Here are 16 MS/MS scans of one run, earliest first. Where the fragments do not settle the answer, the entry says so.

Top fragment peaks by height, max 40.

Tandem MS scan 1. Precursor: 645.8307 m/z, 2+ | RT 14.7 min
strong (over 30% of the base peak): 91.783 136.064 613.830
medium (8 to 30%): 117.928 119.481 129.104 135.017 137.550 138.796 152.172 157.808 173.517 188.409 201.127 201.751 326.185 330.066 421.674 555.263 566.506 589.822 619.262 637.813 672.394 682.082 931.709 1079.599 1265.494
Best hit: unassigned

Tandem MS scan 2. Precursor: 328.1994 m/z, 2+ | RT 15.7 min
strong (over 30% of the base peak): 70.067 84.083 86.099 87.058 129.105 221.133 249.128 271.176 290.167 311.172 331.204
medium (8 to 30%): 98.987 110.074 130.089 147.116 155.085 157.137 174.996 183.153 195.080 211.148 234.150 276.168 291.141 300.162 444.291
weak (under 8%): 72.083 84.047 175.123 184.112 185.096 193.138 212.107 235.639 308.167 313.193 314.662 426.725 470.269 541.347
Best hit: unassigned

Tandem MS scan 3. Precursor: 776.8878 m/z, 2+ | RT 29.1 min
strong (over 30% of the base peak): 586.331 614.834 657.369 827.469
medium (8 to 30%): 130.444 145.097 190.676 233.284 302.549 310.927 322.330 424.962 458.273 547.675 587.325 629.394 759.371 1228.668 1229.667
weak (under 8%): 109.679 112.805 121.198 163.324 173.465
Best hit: no peptide assigned

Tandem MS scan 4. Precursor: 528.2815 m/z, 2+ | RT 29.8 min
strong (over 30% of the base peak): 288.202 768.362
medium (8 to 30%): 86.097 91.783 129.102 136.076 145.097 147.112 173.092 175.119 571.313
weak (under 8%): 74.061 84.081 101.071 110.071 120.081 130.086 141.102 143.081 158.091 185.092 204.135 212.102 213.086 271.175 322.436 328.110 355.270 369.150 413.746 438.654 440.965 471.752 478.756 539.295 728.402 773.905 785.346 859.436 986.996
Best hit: no confident match

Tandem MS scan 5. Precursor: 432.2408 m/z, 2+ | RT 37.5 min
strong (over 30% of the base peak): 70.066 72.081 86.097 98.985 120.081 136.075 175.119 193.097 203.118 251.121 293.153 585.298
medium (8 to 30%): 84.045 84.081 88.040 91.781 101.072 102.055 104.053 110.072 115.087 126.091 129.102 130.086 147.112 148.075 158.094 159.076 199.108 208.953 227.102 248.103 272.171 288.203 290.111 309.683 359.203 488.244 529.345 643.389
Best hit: no peptide assigned

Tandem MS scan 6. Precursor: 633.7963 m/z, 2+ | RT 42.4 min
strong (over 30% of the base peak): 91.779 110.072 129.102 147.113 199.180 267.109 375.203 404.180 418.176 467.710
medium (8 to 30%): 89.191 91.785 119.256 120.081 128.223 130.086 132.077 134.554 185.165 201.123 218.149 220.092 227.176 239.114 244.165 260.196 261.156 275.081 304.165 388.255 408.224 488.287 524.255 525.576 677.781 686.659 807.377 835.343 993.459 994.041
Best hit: unidentified

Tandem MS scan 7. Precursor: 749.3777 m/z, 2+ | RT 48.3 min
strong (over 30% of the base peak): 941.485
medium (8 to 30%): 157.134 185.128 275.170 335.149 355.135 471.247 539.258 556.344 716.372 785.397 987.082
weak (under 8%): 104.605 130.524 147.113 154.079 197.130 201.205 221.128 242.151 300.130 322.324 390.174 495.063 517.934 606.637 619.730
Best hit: no reliable match

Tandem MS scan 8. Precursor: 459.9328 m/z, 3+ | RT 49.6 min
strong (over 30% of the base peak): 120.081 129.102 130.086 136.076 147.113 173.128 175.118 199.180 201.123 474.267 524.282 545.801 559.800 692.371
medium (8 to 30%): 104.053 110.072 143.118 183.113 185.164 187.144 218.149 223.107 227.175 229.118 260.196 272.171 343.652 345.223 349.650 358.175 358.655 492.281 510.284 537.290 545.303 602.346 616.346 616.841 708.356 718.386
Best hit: ELRREISYAIK (0.65)
Assignments: 136.076 is Y immonium, 147.113 is y1, 559.800 is b9++, 130.086 is y1-NH3, 129.102 is y1-H2O, 524.282 is b8++, 616.346 is b10++, 260.196 is y2

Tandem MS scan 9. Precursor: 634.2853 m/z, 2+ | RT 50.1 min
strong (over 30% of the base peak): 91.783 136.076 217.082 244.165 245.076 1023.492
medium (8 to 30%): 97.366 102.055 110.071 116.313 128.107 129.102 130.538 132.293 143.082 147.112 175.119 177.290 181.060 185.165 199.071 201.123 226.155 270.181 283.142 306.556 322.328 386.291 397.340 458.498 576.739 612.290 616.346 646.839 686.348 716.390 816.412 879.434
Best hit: DEGSYTLEEPK (0.65)
Assignments: 217.082 is a2, 245.076 is b2, 244.165 is y2, 1023.492 is y9, 136.076 is Y immonium, 129.102 is y1-H2O, 147.112 is y1, 716.390 is y6, 879.434 is y7, 226.155 is y2-H2O, 102.055 is E immonium

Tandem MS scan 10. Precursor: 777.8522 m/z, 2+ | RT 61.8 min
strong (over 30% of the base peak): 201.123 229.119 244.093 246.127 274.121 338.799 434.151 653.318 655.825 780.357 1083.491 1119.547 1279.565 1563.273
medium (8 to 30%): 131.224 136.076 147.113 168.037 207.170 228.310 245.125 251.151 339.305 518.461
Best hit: no confident match

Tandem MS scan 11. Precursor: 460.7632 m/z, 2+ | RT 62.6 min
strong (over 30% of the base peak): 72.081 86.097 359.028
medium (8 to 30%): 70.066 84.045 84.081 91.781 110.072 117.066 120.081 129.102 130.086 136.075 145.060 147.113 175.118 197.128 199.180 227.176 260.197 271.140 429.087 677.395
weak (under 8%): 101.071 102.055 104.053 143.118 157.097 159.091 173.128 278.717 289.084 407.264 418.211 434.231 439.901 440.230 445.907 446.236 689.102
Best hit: SGVGNVFIK (0.85)
Matched intensity: 56%
Assignments: 72.081 is V immonium, 86.097 is L/I immonium, 129.102 is y1-H2O, 147.113 is y1, 84.081 is K-NH3 immonium, 677.395 is y6, 120.081 is F immonium, 130.086 is y1-NH3, 145.060 is b2, 117.066 is a2, 260.197 is y2, 271.140 is internal VGN, 157.097 is internal GV, 407.264 is y3

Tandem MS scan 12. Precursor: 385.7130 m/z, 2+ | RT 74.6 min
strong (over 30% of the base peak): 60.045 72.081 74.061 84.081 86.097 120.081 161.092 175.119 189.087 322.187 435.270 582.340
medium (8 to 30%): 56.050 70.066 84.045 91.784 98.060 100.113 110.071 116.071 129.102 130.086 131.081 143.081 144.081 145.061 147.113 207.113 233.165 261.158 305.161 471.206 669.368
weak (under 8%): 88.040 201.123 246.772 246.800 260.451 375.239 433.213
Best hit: no reliable match

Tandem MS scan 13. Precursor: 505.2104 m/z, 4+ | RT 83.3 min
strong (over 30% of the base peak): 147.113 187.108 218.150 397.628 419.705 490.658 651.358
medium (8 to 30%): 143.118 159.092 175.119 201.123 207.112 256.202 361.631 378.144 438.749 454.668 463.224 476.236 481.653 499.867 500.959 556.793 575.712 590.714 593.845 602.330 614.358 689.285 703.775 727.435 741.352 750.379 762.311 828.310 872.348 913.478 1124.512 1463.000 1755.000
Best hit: unidentified

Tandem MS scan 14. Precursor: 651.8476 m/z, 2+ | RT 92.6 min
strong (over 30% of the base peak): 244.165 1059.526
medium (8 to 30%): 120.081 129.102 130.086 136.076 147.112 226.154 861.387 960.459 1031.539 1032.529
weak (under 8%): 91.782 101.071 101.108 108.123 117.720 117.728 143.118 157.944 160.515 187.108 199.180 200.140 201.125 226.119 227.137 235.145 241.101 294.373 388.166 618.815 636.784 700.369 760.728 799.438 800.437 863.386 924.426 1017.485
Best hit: GKFIPEQC(cam)VPK (0.65)
Assignments: 244.165 is y2, 1059.526 is b9, 129.102 is y1-H2O, 960.459 is b8, 226.154 is y2-H2O, 147.112 is y1, 1031.539 is a9, 120.081 is F immonium, 130.086 is y1-NH3, 101.071 is Q immonium, 388.166 is internal QC(cam)V, 101.108 is K immonium, 227.137 is y2-NH3

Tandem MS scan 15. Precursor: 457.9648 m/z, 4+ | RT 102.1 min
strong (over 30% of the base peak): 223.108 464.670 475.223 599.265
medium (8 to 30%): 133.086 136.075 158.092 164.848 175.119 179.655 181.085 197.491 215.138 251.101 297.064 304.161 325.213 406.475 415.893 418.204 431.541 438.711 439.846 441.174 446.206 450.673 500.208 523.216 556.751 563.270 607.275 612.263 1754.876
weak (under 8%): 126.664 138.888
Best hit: no peptide assigned

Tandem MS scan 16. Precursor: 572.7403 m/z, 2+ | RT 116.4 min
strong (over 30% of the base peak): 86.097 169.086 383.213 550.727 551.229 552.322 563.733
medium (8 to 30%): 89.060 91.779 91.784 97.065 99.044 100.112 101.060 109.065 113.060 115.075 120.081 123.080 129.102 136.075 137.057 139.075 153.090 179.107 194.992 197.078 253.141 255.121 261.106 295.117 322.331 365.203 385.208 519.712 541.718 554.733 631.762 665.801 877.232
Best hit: unknown

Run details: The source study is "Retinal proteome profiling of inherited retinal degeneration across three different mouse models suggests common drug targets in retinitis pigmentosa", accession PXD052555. The sample was sourced from Mus musculus. Recorded for this sample: material: retina; genotype: Pde6b rd10 homozygous; health: retinitis pigmentosa model; time: postnatal day 38; setting: dark rearing to postnatal day 28, then cyclic light rearing for 9 days; sex: male. The digestion used trypsin. Note that the data were acquired on Q Exactive with HCD fragmentation.